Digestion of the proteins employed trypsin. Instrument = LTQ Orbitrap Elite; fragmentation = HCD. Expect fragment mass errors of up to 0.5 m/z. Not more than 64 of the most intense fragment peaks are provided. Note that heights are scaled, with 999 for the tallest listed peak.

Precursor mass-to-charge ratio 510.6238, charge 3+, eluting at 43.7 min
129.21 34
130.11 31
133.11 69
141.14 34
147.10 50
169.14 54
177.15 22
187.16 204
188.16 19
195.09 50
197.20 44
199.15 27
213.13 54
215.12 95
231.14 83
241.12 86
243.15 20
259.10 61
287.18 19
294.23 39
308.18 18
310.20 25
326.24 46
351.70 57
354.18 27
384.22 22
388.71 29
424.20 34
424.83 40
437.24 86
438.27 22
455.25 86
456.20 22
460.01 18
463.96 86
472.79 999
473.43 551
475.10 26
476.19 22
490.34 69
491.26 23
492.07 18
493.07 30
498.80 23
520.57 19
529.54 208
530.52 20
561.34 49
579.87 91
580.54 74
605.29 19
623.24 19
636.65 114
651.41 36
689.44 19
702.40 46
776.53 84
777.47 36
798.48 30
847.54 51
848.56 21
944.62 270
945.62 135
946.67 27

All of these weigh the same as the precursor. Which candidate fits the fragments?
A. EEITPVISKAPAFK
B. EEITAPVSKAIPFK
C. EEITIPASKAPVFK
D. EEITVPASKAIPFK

The answer is EEITIPASKAPVFK, option C. Matched b and y ions stand at 9 for A, 7 for B, 18 for C and 7 for D.

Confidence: 99%
Assigned peaks: 147.10 -> y1, 197.20 -> y3++, 231.14 -> a2, 241.12 -> b2-H2O, 259.10 -> b2, 294.23 -> y2, 354.18 -> b3-H2O, 388.71 -> y7++, 455.25 -> b4-H2O, 456.20 -> b4-H2O isotope, 463.96 -> y9-H2O++, 472.79 -> y9++, 490.34 -> y4, 491.26 -> y4 isotope, 529.54 -> y10++, 561.34 -> y5, 579.87 -> y11++, 636.65 -> y12++, 689.44 -> y6, 776.53 -> y7, 777.47 -> y7 isotope, 847.54 -> y8, 848.56 -> y8 isotope, 944.62 -> y9, 945.62 -> y9 isotope